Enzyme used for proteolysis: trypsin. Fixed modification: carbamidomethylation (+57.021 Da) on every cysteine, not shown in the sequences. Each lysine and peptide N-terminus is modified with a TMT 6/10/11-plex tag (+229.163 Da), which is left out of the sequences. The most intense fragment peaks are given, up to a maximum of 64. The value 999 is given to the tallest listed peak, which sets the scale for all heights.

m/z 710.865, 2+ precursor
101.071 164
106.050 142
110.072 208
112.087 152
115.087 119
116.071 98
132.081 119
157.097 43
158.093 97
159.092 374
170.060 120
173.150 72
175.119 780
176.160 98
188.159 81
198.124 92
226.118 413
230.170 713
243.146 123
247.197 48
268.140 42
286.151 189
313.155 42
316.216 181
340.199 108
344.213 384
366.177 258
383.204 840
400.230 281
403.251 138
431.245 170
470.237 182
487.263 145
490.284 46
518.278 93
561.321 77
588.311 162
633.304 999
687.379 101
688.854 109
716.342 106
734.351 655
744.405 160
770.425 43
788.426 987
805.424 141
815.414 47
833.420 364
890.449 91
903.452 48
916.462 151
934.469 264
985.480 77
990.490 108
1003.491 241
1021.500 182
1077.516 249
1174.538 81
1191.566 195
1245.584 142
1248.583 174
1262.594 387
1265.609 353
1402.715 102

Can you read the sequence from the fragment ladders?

The precursor ion (m/z 710.865, charge 2+) has a neutral mass of 1419.715 Da.

Here is the y series, read from the C-terminus and starting from water plus a proton (19.018):
y1 175.119: +156.101 = R
y3 400.230: +225.111 = possibly P + Q (order not shown)
y4 487.263: +87.033 = S
y5 588.311: +101.048 = T
y6 687.379: +99.068 = V
y7 788.426: +101.047 = T
y8 903.452: +115.026 = D
y9 990.490: +87.038 = S
y10 1077.516: +87.026 = S
Mass difference, last y ion to MH+: 343.21 = N with the terminal +229.16

Stepping through the b ions from the N-terminus, beginning from a proton (1.007):
b1 344.213: +343.206 = N with the terminal +229.16
b2 431.245: +87.032 = S
b3 518.278: +87.033 = S
b4 633.304: +115.026 = D
b5 734.351: +101.047 = T
b6 833.420: +99.069 = V
b7 934.469: +101.049 = T
b8 1021.500: +87.031 = S
The gap from the last b ion to the whole peptide (MH+, less water) is 381.21, which corresponds to an unread stretch

That gives NSSDTVTS[225.111 Da]R; these steps do not settle the rest.

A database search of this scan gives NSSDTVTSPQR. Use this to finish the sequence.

Gap 225.111 -> PQ (225.111)
Its calculated mass is 1419.716 Da, and the precursor gives 1419.715.

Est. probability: 99%
Labelled peaks: 175.119 y1 +R | 400.230 y3 +PQ | 487.263 y4 +S | 588.311 y5 +T | 687.379 y6 +V | 788.426 y7 +T | 903.452 y8 +D | 990.490 y9 +S | 1077.516 y10 +S | 344.213 b1 +N | 431.245 b2 +S | 518.278 b3 +S | 633.304 b4 +D | 734.351 b5 +T | 833.420 b6 +V | 934.469 b7 +T | 1021.500 b8 +S | 158.093 y1-NH3 | 286.151 y2-NH3 | 383.204 y3-NH3 | 470.237 y4-NH3 | 716.342 b5-H2O | 815.414 b6-H2O | 916.462 b7-H2O | 1003.491 b8-H2O | 316.216 a1 | 403.251 a2 | 490.284 a3 | 805.424 a6 | 198.124 internal PQ-CO | 226.118 internal PQ | 101.071 imm(Q) | 112.087 imm(R-NH3) | 230.170 whole tag